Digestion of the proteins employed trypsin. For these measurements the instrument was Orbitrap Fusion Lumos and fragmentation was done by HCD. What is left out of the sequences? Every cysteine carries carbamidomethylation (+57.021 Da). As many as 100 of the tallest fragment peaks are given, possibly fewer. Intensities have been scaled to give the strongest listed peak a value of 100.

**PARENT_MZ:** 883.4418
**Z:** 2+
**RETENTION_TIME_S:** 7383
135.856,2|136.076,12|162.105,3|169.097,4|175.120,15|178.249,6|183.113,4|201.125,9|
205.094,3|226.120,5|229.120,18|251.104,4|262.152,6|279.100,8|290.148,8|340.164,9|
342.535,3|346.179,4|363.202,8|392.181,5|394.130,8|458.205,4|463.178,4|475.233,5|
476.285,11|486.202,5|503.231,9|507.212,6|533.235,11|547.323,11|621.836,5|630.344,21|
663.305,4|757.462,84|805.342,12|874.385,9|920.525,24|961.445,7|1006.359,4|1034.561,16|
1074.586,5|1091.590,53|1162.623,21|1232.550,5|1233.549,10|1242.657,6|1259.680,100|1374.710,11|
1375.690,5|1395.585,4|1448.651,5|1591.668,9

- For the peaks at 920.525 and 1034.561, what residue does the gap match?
  Gap: 114.036 | Match: asparagine (N) | Residue mass: 114.043

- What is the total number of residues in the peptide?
  Number of residues: 16.

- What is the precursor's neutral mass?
  1764.869 Da. Working: subtract the proton mass 1.00728 from the m/z, then multiply by 2.

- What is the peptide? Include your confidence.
  IDYDPAGNYPLALTSR
Match probability: 99%

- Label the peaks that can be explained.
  {"y12": 1259.680, "y7": 757.462, "y10": 1091.590, "y8": 920.525, "y11": 1162.623, "y12^2+": 630.344, "b2": 229.120, "y9": 1034.561, "y1": 175.120, "Imm-Y": 136.076, "y13": 1374.710, "y4": 476.285, "y5": 547.323, "PAGNY internal": 503.231, "PAGN internal": 340.164, "a2": 201.125, "y3": 363.202, "DY internal": 279.100, "DYD internal": 394.130, "b4": 507.212, "y2": 262.152, "y12-NH3": 1242.657, "y12-NH3^2+": 621.836, "b3": 392.181, "PAG internal": 226.120, "DY-CO internal": 251.104, "PA internal": 169.097}